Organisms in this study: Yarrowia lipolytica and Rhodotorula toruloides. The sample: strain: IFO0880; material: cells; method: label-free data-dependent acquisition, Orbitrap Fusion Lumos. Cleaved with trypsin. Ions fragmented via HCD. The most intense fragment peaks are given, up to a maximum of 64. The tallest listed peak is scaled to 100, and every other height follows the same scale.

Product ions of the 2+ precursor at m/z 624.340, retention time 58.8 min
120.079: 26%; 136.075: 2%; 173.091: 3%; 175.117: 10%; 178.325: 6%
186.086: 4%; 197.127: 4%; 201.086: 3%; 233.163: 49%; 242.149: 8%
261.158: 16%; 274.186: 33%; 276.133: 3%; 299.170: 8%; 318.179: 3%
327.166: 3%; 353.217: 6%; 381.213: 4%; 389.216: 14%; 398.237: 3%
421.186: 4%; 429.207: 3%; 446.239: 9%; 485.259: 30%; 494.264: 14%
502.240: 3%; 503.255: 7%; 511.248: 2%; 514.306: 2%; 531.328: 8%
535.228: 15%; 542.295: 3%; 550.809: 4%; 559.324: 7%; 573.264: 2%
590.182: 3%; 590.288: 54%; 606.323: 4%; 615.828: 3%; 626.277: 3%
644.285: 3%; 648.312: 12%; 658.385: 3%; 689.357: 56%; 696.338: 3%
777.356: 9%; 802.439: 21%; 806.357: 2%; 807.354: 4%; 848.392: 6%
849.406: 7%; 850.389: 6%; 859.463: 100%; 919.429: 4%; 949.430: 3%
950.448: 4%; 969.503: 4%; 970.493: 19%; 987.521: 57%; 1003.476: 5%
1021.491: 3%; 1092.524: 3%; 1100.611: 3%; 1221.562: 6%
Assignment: FLQGLVSNDVR (secure)
Modified residues: none | Calculated mass: 1246.6670 Da | Share of listed intensity explained: 79% | Order taken from the database: none
Annotated peaks:
120.079: 26% [imm F]; 136.075: 2% [?]; 173.091: 3% [?]; 175.117: 10% [y1]; 178.325: 6% [?]
186.086: 4% [internal-QG]; 197.127: 4% [?]; 201.086: 3% [?]; 233.163: 49% [a2]; 242.149: 8% [internal-LQ]
261.158: 16% [b2]; 274.186: 33% [y2]; 276.133: 3% [?]; 299.170: 8% [internal-LQG]; 318.179: 3% [?]
327.166: 3% [?]; 353.217: 6% [?]; 381.213: 4% [?]; 389.216: 14% [b3]; 398.237: 3% [internal-QGLV]
421.186: 4% [?]; 429.207: 3% [b4-NH3]; 446.239: 9% [b4]; 485.259: 30% [y9-H2O 2+]; 494.264: 14% [y9 2+]
502.240: 3% [?]; 503.255: 7% [y4]; 511.248: 2% [?]; 514.306: 2% [?]; 531.328: 8% [a5]
535.228: 15% [?]; 542.295: 3% [b5-NH3]; 550.809: 4% [y10 2+]; 559.324: 7% [b5]; 573.264: 2% [y5-NH3]
590.182: 3% [?]; 590.288: 54% [y5]; 606.323: 4% [?]; 615.828: 3% [p-NH3 2+]; 626.277: 3% [?]
644.285: 3% [?]; 648.312: 12% [?]; 658.385: 3% [b6]; 689.357: 56% [y6]; 696.338: 3% [?]
777.356: 9% [?]; 802.439: 21% [y7]; 806.357: 2% [?]; 807.354: 4% [?]; 848.392: 6% [?]
849.406: 7% [?]; 850.389: 6% [?]; 859.463: 100% [b8]; 919.429: 4% [?]; 949.430: 3% [?]
950.448: 4% [?]; 969.503: 4% [y9-H2O]; 970.493: 19% [y9-NH3]; 987.521: 57% [y9]; 1003.476: 5% [?]
1021.491: 3% [?]; 1092.524: 3% [?]; 1100.611: 3% [y10]; 1221.562: 6% [?]
Probable co-eluting peptide: SGTPHYYLTAEINMDR (3+), giving 421.186 y3, 535.228 y4, 648.312 y5, 777.356 y6, 848.392 y7, 919.429 b8